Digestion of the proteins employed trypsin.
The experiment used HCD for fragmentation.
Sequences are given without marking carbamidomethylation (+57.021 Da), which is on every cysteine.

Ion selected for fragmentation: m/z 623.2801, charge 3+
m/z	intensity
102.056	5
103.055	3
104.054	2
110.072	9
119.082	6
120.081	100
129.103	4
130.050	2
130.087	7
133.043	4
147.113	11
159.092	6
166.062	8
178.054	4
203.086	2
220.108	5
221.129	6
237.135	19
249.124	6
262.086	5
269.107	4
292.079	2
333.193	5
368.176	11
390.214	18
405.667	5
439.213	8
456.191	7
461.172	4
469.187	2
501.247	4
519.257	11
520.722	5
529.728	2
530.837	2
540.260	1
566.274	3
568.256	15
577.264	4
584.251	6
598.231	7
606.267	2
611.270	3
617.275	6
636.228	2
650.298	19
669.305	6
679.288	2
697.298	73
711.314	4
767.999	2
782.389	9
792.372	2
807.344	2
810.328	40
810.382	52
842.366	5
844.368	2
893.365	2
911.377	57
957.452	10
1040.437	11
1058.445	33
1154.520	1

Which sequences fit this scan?
VHMAEEIFTCMEGWK, almost certain, 99%

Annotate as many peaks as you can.
ion	m/z
immonium F	120.08
b6	697.30
y7	911.38
b7	810.38
y6	810.33
y8	1058.45
b2	237.14
y5	650.30
y3	390.21
b5	568.26
y8-H2O	1040.44
y4	519.26
b3	368.18
y1	147.11
b8	957.45
immonium H	110.07
a7	782.39
b4	439.21
y1-NH3	130.09
y7^2+	456.19
int FT	249.12
parent-H2O^3+	617.28
a6	669.31
immonium W	159.09
int FT-CO	221.13
immonium E	102.06
y8-H2O^2+	520.72
y2	333.19
y6^2+	405.67
b4^2+	220.11
int TC	262.09
int MAEE	461.17
int HM	269.11
y9-H2O^2+	577.26
y4-H2O	501.25
y1-H2O	129.10
immonium C(cam)	133.04
y8^2+	529.73
b7-H2O	792.37
int HMAE	469.19
y7-H2O	893.37
immonium M	104.05
b6-H2O	679.29
int MA	203.09
int CM	292.08
y13-H2O^2+	807.34
a5	540.26

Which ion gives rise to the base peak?
The ion immonium F gives the peak at m/z 120.081; it corresponds to the immonium ion of phenylalanine.